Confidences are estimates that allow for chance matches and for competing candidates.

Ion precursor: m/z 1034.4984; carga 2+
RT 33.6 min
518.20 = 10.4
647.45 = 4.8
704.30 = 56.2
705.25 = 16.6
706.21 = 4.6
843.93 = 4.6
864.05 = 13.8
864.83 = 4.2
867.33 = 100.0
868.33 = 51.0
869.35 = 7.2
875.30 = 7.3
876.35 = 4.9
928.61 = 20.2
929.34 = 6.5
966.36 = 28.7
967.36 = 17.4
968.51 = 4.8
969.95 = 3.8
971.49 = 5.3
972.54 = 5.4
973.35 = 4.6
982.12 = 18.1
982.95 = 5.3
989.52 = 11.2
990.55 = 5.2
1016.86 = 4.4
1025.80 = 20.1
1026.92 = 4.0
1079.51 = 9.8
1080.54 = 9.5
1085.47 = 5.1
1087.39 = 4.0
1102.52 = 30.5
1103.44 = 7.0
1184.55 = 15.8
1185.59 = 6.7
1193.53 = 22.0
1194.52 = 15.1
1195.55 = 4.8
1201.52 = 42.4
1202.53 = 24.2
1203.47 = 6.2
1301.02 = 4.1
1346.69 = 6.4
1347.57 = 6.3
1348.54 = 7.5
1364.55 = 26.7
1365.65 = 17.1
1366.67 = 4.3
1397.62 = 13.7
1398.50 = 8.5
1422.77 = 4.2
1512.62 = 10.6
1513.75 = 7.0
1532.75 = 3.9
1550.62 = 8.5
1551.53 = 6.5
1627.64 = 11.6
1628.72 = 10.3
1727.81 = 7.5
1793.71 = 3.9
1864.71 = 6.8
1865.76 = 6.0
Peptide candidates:
- VIEVDDGFNLVYGENEAGK, 0.99
Mods: none
Elemental formula: C91H138N22O33
Error: +1.2 ppm
Intensity explained: 81%
Annotation:
518.20  y5
704.30  y7
705.25  y7 13C
864.05  y16^2
867.33  y8
868.33  y8 13C
875.30  b8
876.35  b8 13C
928.61  y17^2
966.36  y9
967.36  y9 13C
971.49  b9-H2O
989.52  b9
990.55  b9 13C
1079.51  y10
1085.47  b10-NH3
1102.52  b10
1103.44  b10 13C
1184.55  b11-NH3
1185.59  b11-NH3 13C
1193.53  y11
1194.52  y11 13C
1201.52  b11
1202.53  b11 13C
1346.69  b12-H2O
1364.55  b12
1365.65  b12 13C
1397.62  y13
1398.50  y13 13C
1512.62  y14
1513.75  y14 13C
1532.75  b14-H2O
1550.62  b14
1551.53  b14 13C
1627.64  y15
1628.72  y15 13C
1793.71  b16
1864.71  b17
1865.76  b17 13C

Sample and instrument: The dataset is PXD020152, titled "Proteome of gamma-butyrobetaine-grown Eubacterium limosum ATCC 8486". Organism(s): Eubacterium limosum. The enzyme used for digestion was trypsin. These spectra were measured on Orbitrap Fusion. Fragment tolerance: 0.5 m/z.